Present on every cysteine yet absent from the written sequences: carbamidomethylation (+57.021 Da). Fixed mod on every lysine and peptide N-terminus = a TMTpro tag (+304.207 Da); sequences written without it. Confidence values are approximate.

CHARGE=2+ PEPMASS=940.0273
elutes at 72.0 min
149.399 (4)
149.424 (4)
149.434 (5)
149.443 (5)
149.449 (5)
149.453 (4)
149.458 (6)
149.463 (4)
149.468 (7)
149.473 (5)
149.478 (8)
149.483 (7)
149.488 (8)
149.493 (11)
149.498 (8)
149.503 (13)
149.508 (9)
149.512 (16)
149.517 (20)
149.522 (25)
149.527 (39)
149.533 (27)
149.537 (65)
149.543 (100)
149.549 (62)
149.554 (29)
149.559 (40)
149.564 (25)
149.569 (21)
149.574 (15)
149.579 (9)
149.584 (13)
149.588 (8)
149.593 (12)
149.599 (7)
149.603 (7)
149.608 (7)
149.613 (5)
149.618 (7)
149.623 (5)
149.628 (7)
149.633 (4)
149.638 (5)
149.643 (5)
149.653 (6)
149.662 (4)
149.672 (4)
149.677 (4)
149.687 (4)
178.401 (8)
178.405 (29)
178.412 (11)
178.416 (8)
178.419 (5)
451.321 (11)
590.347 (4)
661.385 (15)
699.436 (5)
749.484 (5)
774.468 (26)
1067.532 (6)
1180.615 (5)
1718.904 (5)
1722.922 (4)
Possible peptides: unknown
Neutral mass: 1878.040 Da

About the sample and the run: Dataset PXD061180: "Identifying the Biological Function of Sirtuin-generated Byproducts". Organism of origin: Homo sapiens. Conditions of this sample: strain: HCT116; material: cell lysate; extract: soluble fraction after 48-58 °C heat gradient; multiplexed treatments: water control, O-acetyl-ADP-ribose, ADP-ribose, nicotinamide, NAD, AMP (1 mM each). enzyme=trypsin. Instrument and fragmentation method: Orbitrap Fusion Lumos, HCD.